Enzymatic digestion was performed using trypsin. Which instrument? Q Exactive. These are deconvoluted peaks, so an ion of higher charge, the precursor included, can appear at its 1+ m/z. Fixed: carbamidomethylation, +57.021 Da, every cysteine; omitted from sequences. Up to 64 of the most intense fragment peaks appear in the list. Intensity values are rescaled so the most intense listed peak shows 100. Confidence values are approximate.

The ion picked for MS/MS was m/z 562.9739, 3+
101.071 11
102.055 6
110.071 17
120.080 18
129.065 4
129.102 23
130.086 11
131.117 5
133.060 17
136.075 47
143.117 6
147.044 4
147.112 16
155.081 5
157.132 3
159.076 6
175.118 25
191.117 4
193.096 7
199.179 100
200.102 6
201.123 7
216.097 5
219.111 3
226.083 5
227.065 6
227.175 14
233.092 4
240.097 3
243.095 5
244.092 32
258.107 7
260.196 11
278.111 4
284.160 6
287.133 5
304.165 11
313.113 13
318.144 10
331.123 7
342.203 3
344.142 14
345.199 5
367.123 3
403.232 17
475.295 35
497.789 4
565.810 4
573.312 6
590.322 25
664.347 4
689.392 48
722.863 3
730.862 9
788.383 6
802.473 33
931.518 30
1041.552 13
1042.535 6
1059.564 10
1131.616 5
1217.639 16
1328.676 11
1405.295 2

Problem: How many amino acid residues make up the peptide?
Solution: It has 15 residues.

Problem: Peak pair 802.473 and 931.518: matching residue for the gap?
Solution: That is a gap of 129.045, so it matches glutamate (E) (residue mass 129.043).

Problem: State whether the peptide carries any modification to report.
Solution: No.

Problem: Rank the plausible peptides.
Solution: LIDQSAQEIVDTAKR (99%)

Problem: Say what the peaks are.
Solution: 101.071 = Q immonium, 102.055 = E immonium, 159.076 = int SA, 175.118 = y1, 199.179 = a2, 200.102 = int AQ, 216.097 = int QS, 227.175 = b2, 240.097 = int QE-H2O, 244.092 = int DQ, 258.107 = int QE, 287.133 = int QSA, 313.113 = int DQS-H2O, 331.123 = int DQS, 342.203 = b3, 345.199 = y6++, 475.295 = y4, 565.810 = y10++, 590.322 = y5, 664.347 = y12-H2O++, 689.392 = y6, 730.862 = y13++, 802.473 = y7, 931.518 = y8, 1041.552 = y9-H2O, 1059.564 = y9, 1217.639 = y11, 1328.676 = y12-NH3

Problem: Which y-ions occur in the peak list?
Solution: y1, y4, y5, y6, y7, y8, y9, y10, y11 and y13.